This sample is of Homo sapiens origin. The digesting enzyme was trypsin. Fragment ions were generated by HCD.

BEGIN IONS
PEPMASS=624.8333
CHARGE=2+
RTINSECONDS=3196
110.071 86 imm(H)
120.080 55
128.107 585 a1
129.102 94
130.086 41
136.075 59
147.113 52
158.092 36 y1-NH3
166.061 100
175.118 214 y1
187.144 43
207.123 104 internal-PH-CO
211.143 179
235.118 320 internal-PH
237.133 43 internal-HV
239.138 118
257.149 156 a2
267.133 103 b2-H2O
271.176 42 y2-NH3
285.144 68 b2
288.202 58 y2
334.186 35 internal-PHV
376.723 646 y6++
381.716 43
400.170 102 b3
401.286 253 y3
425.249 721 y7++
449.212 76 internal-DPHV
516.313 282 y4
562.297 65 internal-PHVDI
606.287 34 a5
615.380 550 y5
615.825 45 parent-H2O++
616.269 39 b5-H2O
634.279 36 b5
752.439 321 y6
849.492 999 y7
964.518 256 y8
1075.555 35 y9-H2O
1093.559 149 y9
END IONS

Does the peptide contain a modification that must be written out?
Yes. Modification entry: acetylation on the N-terminus.

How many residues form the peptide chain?
10 residues long.

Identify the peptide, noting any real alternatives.
[+42.0106]-LEDPHVDIIR (0.99)